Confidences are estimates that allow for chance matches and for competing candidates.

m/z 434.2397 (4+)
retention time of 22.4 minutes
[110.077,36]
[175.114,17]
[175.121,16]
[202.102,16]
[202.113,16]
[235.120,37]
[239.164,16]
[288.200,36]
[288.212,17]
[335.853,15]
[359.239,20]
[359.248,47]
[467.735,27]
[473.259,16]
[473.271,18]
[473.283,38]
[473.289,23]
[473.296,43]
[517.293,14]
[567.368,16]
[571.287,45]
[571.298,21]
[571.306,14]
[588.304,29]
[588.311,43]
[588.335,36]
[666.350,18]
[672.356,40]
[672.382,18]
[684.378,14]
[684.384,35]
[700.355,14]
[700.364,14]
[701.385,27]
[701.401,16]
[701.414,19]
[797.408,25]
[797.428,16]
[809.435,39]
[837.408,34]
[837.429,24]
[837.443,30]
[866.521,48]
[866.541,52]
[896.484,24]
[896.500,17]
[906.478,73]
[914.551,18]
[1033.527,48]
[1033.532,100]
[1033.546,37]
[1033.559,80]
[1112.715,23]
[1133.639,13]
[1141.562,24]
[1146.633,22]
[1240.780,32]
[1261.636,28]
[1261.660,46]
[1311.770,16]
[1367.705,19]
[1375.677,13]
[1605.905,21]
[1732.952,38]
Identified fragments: 175.121 y1 | 235.120 b2 | 288.200 y2 | 359.239 y3 | 467.735 b7^2+ | 473.283 y4 | 571.287 y5-NH3 | 588.311 y5 | 684.378 y6-NH3 | 700.355 int. PPRYW | 701.401 y6 | 797.408 int. PPRYWP | 837.408 b6 | 1033.532 b8 | 1146.633 b9 | 1261.636 b10 | 1375.677 b11
Suggested sequence: HPPRYWPVLDNALR
Match confidence: 99%
Modified residues: none
Molecular formula: C81H120N24O19
Error: +7.8 ppm
Cleavages seen: 9 of 13
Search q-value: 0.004
From protein: 5'-3' exonuclease PLD4 (PLD4, Q96BZ4)
Position in protein: 350-363
Precursor neutral mass: 1732.930 Da

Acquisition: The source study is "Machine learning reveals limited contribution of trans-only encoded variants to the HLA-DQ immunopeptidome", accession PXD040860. The sample was sourced from Homo sapiens. Undigested sample; no protease applied. Instrument = TripleTOF 5600.